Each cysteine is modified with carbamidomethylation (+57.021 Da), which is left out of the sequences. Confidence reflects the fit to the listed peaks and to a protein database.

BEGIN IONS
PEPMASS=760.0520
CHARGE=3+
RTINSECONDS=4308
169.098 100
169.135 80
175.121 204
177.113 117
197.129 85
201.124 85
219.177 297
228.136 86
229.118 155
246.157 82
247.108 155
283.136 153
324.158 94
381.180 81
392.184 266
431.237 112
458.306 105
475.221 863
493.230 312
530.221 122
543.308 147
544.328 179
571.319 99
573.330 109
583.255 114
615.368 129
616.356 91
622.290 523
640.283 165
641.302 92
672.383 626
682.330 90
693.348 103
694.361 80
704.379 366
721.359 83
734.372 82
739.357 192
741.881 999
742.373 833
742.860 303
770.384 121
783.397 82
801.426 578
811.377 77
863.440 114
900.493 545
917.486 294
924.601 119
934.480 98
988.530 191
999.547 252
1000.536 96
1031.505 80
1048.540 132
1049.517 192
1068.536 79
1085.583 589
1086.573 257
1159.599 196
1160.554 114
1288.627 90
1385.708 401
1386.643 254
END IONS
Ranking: {"[+27.9949]-TVYTFVGPPECVVEGALNAAR": 0.80}
Observed mass: 2277.134 Da
Peak labels: {"y14^2": 741.88, "b4-18": 475.22, "y7": 672.38, "y8": 801.43, "y9": 900.49, "b5-18": 622.29, "y13": 1385.71, "b4": 493.23, "b3": 392.18, "y10": 999.55, "y1": 175.12, "y11": 1159.60, "b6": 739.36, "y5": 544.33, "b2": 229.12, "y6": 615.37, "y15^2": 770.38, "PPECV internal": 583.26, "y4": 431.24, "y13^2": 693.35, "PPE internal": 324.16, "y12": 1288.63, "PPECVV internal": 682.33, "LN internal": 228.14, "a2": 201.12, "b6-18": 721.36, "y2": 246.16, "y8-18": 783.40, "GPPE internal": 381.18}

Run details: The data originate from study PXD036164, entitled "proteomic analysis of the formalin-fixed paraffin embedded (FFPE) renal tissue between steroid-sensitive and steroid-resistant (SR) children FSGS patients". Sample: Homo sapiens. Conditions of this sample: material: kidney biopsy, formalin-fixed paraffin-embedded; clinical group: focal segmental glomerulosclerosis (children). Cleavage enzyme: trypsin. Run on Q Exactive HF, fragmented with HCD.